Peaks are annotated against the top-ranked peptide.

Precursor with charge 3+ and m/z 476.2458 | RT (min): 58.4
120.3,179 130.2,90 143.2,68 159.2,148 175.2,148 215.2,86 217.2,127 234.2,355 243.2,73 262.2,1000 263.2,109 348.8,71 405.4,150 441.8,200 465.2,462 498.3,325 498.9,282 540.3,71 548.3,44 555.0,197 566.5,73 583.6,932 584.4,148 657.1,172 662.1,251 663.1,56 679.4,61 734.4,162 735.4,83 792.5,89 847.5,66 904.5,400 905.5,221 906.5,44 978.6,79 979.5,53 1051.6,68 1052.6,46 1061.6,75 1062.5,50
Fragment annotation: y1 175.2, y2 262.2, y4 540.3, y5++ 348.8, y6++ 405.4, y7++ 498.3, y8++ 555.0, y10++ 657.1, y5-NH3 679.4, y6-NH3 792.5, y7-NH3 978.6, a2 234.2, y9++ or b9++ 583.6, F immonium 120.3, W immonium 159.2, y7-NH3 isotope 979.5
Shortlist: {"NFGIWLRYDSR": "99%"}
PTMs: none | Bonds covered: 8 of 10 | Source protein: Large ribosomal subunit protein eL20 (RPL18A, Q02543) | Position in protein: 77-87 | Order not fixed by the main ion series: F2-G3, Y8-D9

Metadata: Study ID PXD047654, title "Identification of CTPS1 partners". Organism of origin: Homo sapiens. Sample conditions: strain: HEK293T; material: cells; extract: GFP-Trap immunoprecipitate, on-bead tryptic digest. The peptides result from digestion with trypsin. The instrument in this experiment was Orbitrap Fusion; ions were fragmented by HCD. MS2 resolution: low (0.5 m/z tolerance).